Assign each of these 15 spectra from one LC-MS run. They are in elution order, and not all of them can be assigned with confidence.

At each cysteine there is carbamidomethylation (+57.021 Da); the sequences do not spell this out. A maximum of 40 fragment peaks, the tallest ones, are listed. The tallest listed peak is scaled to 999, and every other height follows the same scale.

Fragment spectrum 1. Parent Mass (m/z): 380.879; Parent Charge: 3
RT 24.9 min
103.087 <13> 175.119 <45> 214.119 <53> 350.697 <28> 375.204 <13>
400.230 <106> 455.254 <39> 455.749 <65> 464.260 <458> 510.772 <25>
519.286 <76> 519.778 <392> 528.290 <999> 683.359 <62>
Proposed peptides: {"AQQVTGRQPR": 0.60}
Peaks accounted for:
175.119: y(1)
375.204: parent-NH3+++
400.230: y(3)

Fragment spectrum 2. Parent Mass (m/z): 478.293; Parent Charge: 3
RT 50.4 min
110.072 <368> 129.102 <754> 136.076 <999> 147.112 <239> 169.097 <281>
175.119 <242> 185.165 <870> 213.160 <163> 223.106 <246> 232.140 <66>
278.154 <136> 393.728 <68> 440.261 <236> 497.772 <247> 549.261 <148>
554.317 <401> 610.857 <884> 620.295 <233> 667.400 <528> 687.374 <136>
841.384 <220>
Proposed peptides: {"VLLLDHANKPGKK": 0.99}
Calculated monoisotopic mass: 1431.8562 Da
Protein: Oxidoreductase with FAD/NAD(P)-binding domain (yhiN, Q88D74)
Peaks accounted for:
110.072: imm(H)
129.102: y(1)-H2O
147.112: y(1)
185.165: a(2)
213.160: b(2)
440.261: y(8)++
497.772: y(9)++
554.317: y(10)++
610.857: y(11)++
667.400: y(12)++

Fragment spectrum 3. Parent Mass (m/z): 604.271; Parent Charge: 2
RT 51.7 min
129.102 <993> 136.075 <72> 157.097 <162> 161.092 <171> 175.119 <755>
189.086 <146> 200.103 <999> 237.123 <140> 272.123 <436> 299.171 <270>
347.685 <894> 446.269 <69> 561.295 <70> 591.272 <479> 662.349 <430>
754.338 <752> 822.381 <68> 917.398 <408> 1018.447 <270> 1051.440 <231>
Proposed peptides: {"GVDNCTDASLR": 0.99}
Calculated monoisotopic mass: 1206.5299 Da
Protein: DUF1090 domain-containing protein (PP_4969, Q88D58)
Peaks accounted for:
129.102: a(2)
157.097: b(2)
175.119: y(1)
272.123: b(3)
446.269: y(4)
561.295: y(5)
662.349: y(6)
822.381: y(7)
1051.440: y(9)

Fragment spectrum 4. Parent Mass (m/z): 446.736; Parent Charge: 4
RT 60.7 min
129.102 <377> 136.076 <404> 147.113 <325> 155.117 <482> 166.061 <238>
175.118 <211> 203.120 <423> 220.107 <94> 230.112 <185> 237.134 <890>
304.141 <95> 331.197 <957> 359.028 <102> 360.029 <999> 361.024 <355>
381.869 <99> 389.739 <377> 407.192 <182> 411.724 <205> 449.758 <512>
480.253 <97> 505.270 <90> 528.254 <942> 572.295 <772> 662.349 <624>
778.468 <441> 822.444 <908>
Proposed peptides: {"VHYAGLPSHPQHELAK": 0.90}
Calculated monoisotopic mass: 1782.9166 Da
Protein: O-succinylhomoserine sulfhydrylase (metZ, Q88LD4)
Peaks accounted for:
129.102: y(1)-H2O
136.076: imm(Y)
147.113: y(1)
237.134: b(2)
381.869: y(10)+++
411.724: y(7)++
480.253: y(8)++
528.254: b(5)
572.295: y(10)++
822.444: y(7)

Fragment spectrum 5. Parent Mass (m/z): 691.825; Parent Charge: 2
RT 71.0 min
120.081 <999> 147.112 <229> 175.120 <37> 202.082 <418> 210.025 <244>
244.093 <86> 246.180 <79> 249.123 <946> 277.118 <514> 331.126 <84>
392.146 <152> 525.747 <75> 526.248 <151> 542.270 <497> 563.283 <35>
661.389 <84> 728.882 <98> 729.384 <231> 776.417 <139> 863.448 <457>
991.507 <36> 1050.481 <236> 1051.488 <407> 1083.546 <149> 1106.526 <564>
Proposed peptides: {"FEDQSDSNTLVK": 0.99}
Calculated monoisotopic mass: 1381.6361 Da
Protein: RNA helicase (hrpA, Q88EC0)
Peaks accounted for:
120.081: imm(F)
147.112: y(1)
202.082: internal-SN
244.093: internal-DQ
246.180: y(2)
249.123: a(2)
277.118: b(2)
331.126: internal-DQS
392.146: b(3)
661.389: y(6)
776.417: y(7)
863.448: y(8)
991.507: y(9)
1106.526: y(10)

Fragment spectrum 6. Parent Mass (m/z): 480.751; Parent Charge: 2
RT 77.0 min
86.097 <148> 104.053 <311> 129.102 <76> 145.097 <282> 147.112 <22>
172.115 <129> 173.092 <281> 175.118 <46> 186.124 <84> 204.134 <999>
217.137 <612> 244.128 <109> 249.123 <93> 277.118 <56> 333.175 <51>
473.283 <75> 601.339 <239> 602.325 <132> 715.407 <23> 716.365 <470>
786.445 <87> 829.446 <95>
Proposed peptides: {"MNEIIQGR": 0.90, "MLDGLQQR": 0.05}
Calculated monoisotopic mass: 959.4859 Da
Protein: site-specific DNA-methyltransferase (adenine-specific) (iIRM, A6H2J0)
Peaks accounted for for the leading candidate:
86.097: imm(L/I)
104.053: imm(M)
175.118: y(1)
473.283: y(4)
715.407: y(6)
829.446: y(7)

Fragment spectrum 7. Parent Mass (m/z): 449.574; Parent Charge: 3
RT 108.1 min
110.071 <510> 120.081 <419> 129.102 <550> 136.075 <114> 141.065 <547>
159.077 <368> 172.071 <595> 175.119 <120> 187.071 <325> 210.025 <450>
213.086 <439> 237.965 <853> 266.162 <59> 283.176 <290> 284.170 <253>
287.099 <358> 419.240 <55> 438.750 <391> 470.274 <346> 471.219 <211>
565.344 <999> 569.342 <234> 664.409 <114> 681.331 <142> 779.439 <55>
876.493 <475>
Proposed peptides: {"ADGNLPDVPALHK": 0.99}
Calculated monoisotopic mass: 1345.6990 Da
Protein: Acyl-CoA thioesterase 2 (tesB, Q88DR1)
Peaks accounted for:
110.071: imm(H)
129.102: y(1)-H2O
159.077: a(2)
172.071: internal-GN
187.071: b(2)
213.086: internal-PD
266.162: y(2)-H2O
283.176: y(5)++
284.170: y(2)
287.099: internal-DGN
419.240: internal-PALH
438.750: y(8)++
471.219: b(5)
565.344: y(5)
664.409: y(6)
779.439: y(7)
876.493: y(8)

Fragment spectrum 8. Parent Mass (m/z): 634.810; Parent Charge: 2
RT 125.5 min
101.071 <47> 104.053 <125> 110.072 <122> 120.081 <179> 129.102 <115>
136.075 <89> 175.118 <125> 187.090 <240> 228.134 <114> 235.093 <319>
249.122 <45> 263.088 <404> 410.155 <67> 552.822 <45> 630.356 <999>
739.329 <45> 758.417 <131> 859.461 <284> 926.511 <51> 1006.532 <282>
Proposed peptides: {"MMFTQPSASLR": 0.99}
Calculated monoisotopic mass: 1267.6053 Da
Peaks accounted for:
101.071: imm(Q)
104.053: imm(M)
120.081: imm(F)
175.118: y(1)
235.093: a(2)
249.122: internal-FT
263.088: b(2)
410.155: b(3)
630.356: y(6)
758.417: y(7)
859.461: y(8)
1006.532: y(9)

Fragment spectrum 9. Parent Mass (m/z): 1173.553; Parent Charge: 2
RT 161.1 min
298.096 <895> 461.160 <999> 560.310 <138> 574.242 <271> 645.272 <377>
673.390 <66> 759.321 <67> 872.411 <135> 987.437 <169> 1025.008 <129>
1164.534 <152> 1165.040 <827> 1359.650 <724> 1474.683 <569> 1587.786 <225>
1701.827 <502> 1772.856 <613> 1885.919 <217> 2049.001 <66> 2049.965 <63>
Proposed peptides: {"CHYLANIDGSEFHELSANLR": 0.90}
Calculated monoisotopic mass: 2345.0859 Da
Peaks accounted for:
298.096: b(2)
461.160: b(3)
560.310: y(5)
574.242: b(4)
645.272: b(5)
673.390: y(6)
759.321: b(6)
872.411: b(7)
987.437: b(8)
1025.008: y(18)++
1164.534: parent-H2O++
1165.040: parent-NH3++
1359.650: y(12)
1474.683: y(13)
1587.786: y(14)
1701.827: y(15)
1772.856: y(16)
1885.919: y(17)
2049.001: y(18)

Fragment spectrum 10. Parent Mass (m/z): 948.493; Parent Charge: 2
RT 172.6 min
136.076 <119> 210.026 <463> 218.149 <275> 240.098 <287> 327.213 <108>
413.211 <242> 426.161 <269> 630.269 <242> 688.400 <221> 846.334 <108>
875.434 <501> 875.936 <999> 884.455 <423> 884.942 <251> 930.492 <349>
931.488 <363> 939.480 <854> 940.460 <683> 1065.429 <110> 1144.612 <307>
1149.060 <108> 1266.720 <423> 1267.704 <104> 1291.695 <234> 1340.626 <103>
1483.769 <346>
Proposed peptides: {"GIRLPLTWLSEGCHEK": 0.90}
Calculated monoisotopic mass: 1894.9724 Da
Protein: 4-hydroxy-tetrahydrodipicolinate synthase (dapA, Q88NH2)
Peaks accounted for:
327.213: b(3)
413.211: y(3)
630.269: y(5)
846.334: y(7)
875.434: b(15)++
875.936: b(15)++ M+1
939.480: parent-H2O++
1266.720: b(11)
1483.769: b(13)

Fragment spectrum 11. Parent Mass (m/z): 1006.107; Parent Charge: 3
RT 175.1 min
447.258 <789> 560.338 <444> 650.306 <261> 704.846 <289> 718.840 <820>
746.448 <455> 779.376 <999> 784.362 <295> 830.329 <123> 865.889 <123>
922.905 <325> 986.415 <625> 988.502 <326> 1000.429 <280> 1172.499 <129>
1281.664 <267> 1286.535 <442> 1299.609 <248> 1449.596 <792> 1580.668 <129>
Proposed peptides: {"RDEIQHPFFEHMYNWGVTACCYR": 0.90}
Calculated monoisotopic mass: 3015.3003 Da
Protein: ATPase AAA-type core domain-containing protein (PP_0640, Q88Q58)
Peaks accounted for:
650.306: b(10)++
718.840: b(11)++
779.376: b(6)
784.362: b(12)++
830.329: y(6)
865.889: b(13)++
922.905: b(14)++
986.415: y(8)
1000.429: parent-NH3+++
1172.499: y(9)
1286.535: y(10)
1299.609: b(10)
1449.596: y(11)
1580.668: y(12)

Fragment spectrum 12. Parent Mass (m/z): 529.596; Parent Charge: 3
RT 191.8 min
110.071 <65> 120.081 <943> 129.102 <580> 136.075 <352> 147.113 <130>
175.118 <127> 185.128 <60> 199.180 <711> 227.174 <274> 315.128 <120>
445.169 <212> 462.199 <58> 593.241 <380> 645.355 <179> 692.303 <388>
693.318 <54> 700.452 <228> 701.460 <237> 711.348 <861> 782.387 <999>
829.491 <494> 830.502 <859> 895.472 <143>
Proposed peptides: {"QADFMVIAGTCFVK": 0.99}
Calculated monoisotopic mass: 1585.7633 Da
Protein: NADH-quinone oxidoreductase subunit B (nuoB, Q88FH6)
Peaks accounted for:
120.081: imm(F)
129.102: y(1)-H2O
147.113: y(1)
185.128: internal-IA
315.128: b(3)
445.169: b(4)-NH3
462.199: b(4)
593.241: b(5)
692.303: b(6)
711.348: y(6)
782.387: y(7)
895.472: y(8)

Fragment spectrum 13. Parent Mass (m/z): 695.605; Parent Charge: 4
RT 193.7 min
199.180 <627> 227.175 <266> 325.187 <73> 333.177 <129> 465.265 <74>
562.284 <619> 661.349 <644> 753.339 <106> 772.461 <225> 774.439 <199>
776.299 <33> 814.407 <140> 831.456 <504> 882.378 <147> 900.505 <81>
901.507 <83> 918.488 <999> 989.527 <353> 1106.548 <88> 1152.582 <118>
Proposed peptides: {"IIGNATDEVKEIESQYASGLVTQGEK": 0.90}
Calculated monoisotopic mass: 2778.3923 Da
Protein: DNA-directed RNA polymerase subunit beta' (rpoC, Q88QP1)
Peaks accounted for:
199.180: a(2)
227.175: b(2)
333.177: y(3)
562.284: y(5)
661.349: y(6)
774.439: y(7)
831.456: y(8)
918.488: y(9)
989.527: y(10)
1152.582: y(11)

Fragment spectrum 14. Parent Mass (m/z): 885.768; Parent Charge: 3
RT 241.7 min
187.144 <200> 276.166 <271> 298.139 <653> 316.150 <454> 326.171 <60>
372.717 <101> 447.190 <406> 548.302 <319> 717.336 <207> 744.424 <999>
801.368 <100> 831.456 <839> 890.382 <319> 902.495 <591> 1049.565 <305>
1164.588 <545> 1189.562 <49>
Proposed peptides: {"DTVMIDNTPIDYLDFASPVSGLGSK": 0.90}
Calculated monoisotopic mass: 2654.2785 Da
Protein: 3-octaprenyl-4-hydroxybenzoate carboxy-lyase (ubiD, Q88CG8)
Peaks accounted for:
298.139: b(3)-H2O
316.150: b(3)
326.171: internal-PID
372.717: y(8)++
447.190: b(4)
548.302: y(6)
744.424: y(8)
831.456: y(9)
890.382: b(8)
902.495: y(10)
1049.565: y(11)
1164.588: y(12)

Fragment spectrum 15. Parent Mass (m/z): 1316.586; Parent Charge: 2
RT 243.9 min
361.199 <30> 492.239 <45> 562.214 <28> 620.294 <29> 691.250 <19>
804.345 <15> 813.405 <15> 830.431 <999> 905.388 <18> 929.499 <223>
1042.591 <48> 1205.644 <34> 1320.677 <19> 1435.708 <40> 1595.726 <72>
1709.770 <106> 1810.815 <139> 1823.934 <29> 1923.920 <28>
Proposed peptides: {"ETSFDELTNCDDYIVPLQMWR": 0.99}
Calculated monoisotopic mass: 2631.1621 Da
Protein: DUF934 domain-containing protein (PP_2370, Q88KC0)
Peaks accounted for:
361.199: y(2)
492.239: y(3)
562.214: b(5)-H2O
620.294: y(4)
691.250: b(6)-H2O
804.345: b(7)-H2O
813.405: y(6)-NH3
830.431: y(6)
905.388: b(8)-H2O
929.499: y(7)
1042.591: y(8)
1205.644: y(9)
1320.677: y(10)
1435.708: y(11)
1595.726: y(12)
1709.770: y(13)
1810.815: y(14)

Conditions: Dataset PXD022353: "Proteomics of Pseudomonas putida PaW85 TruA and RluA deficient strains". The origin of the sample is Pseudomonas putida KT2440. Experimental condition: strain: PaW85 (KT2440 isogenic); material: whole cells; genotype: truA deletion; medium: M9 glucose + casamino acids; time: mid-log phase. Digest: trypsin. These spectra were measured on LTQ Orbitrap XL.